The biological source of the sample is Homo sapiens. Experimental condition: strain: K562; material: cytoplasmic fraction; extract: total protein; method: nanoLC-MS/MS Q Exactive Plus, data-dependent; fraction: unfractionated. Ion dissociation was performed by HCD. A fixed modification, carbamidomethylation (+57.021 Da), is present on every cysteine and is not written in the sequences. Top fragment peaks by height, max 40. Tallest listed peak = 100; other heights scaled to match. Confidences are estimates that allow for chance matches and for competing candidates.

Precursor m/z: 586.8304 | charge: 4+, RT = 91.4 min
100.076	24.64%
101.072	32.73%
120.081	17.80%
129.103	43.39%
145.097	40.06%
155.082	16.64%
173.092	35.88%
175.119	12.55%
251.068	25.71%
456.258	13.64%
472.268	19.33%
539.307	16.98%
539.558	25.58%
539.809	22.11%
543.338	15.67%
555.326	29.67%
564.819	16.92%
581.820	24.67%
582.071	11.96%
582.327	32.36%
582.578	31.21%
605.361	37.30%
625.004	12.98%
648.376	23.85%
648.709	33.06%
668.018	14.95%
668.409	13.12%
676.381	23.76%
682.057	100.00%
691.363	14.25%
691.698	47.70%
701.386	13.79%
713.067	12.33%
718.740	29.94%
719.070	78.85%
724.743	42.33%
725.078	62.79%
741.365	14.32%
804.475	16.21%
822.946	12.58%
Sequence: ATQTEGELRVTQILKEKFPR
Confidence: strong
Formula: C103H174N30O32 | Calculated mass: 2343.2910 Da | Error: +0.6 ppm | Intensity explained: 53% | Protein: BolA-like protein 3 (BOLA3, Q53S33) | Location: 27-46 | Order taken from the database: A1-T2, G6-E7, L8-L14, E16-P19
What each peak is: 682.057 -> y17+++, 725.078 -> y18+++ isotope, 724.743 -> y18+++, 145.097 -> a2+, 605.361 -> y15+++, 173.092 -> b2+, 648.709 -> y16+++ isotope, 101.072 -> immonium Q, 582.327 -> precursor-H2O++++, 582.578 -> precursor-NH3++++, 648.376 -> y16+++, 676.381 -> y5+, 120.081 -> immonium F, 155.082 -> b2-H2O+, 804.475 -> y6+, 543.338 -> y13+++, 456.258 -> internal GELR, 175.119 -> y1+